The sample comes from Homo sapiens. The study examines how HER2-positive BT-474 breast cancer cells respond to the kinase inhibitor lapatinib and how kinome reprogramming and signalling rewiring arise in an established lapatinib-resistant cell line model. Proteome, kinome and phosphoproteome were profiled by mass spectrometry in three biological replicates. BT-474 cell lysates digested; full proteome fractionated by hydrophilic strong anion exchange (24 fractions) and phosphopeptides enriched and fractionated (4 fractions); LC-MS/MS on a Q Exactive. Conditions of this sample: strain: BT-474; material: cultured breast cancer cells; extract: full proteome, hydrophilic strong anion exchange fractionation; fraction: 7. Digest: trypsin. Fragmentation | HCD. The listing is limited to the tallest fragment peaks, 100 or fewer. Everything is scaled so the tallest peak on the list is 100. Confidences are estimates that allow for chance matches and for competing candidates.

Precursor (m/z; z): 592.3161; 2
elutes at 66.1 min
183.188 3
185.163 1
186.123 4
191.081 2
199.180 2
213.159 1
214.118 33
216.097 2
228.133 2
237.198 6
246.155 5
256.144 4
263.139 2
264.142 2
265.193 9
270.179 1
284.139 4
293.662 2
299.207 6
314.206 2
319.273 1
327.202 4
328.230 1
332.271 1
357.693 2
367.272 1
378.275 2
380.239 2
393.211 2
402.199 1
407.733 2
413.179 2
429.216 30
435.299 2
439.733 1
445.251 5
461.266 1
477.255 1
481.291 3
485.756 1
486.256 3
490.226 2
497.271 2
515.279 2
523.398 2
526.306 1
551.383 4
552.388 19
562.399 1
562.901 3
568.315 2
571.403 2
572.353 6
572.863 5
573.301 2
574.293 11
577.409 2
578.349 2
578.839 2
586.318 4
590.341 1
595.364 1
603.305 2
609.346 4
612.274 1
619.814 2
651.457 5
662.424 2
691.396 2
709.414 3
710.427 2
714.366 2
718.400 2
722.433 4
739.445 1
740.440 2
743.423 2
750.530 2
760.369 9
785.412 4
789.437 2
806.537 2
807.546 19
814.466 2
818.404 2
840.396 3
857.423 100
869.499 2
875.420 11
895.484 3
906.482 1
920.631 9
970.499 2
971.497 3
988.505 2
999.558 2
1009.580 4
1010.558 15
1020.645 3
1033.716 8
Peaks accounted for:
y(7) 857.423
b(2) 214.118
y(7)²⁺ 429.216
y(5) 574.293
y(6) 760.369
a(3) 299.207
y(4) 445.251
y(2) 246.155
a(2) 186.123
b(3) 327.202
int(PW) 284.139
int(PW-CO) 256.144
y(7)-NH3 840.396
y(8) 970.499
int(PWE) 413.179
y(8)²⁺ 485.756
int(PWEQA) 612.274
Candidates:
- (carb)-GLIPWEQAAR | confident, 99%
PTMs: carbamylation on the N-terminus | Chemical formula: C53H82N16O15 | Mass error: +2.6 ppm | Bond coverage: 6 of 9 | From protein: Epiplakin (EPPK1, P58107) | Location: 1029-1038 | Taxon: Homo sapiens | Precursor neutral mass: 1182.618 Da